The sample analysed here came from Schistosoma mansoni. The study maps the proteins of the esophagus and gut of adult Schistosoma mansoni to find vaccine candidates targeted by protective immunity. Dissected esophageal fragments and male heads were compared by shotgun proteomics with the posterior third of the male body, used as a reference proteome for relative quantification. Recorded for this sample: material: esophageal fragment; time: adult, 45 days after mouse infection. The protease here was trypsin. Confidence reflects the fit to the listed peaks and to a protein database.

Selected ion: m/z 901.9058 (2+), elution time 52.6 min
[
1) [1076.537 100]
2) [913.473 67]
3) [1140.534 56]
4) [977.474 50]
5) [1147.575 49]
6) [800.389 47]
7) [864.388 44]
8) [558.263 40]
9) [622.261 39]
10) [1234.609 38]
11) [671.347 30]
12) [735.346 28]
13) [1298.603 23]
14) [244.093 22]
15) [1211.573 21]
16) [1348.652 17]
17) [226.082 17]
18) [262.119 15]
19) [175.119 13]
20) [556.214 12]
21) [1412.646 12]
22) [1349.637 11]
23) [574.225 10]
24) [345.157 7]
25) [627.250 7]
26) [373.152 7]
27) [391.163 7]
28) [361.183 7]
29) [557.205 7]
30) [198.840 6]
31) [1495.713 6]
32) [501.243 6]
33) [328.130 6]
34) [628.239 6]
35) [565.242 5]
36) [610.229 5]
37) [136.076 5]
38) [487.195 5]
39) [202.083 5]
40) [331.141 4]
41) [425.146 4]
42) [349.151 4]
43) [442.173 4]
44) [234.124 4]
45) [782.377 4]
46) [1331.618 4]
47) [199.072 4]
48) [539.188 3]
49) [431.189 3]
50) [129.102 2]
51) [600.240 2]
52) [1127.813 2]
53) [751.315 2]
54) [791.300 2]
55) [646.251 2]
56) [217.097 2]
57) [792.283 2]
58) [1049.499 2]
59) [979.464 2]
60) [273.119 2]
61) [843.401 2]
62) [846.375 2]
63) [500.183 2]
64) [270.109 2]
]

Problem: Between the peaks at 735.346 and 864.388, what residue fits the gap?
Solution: The gap is 129.042, which matches glutamate (E), residue mass 129.043.

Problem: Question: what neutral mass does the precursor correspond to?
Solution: The value is 1801.797 Da, the product of (m/z − 1.00728) and 2.

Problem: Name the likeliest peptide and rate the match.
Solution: {"ENFNSAYLELGGM(ox)GER": "99%"}

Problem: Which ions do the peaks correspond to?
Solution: 1076.537 (y10-CH4SO), 913.473 (y9-CH4SO), 1140.534 (y10), 977.474 (y9), 1147.575 (y11-CH4SO), 800.389 (y8-CH4SO), 864.388 (y8), 558.263 (y6-CH4SO), 622.261 (y6), 1234.609 (y12-CH4SO), 671.347 (y7-CH4SO), 735.346 (y7), 1298.603 (y12), 244.093 (b2), 1211.573 (y11), 1348.652 (y13-CH4SO), 226.082 (b2-H2O), 262.119 (int(NF)), 175.119 (y1), 1412.646 (y13), 574.225 (b5-H2O), 373.152 (b3-H2O), 391.163 (b3), 361.183 (y3), 1495.713 (y14-CH4SO), 501.243 (y5-CH4SO), 565.242 (y5), 136.076 (imm Y), 487.195 (b4-H2O), 202.083 (int(NS)), 331.141 (int(FNS-H2O)), 349.151 (int(FNS)), 234.124 (int(NF-CO)), 646.251 (b6-NH3), 273.119 (int(NSA)), 846.375 (y8-H2O)

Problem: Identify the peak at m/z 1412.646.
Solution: The ion observed at m/z 1412.646 is y13. It represents the last 13 residues (NSAYLELGGMGER), charge 1+.

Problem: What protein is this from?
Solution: Sodium/potassium-transporting ATPase subunit alpha (A0A3Q0KLP2), residues 531 to 546 (shared; other genes: 1).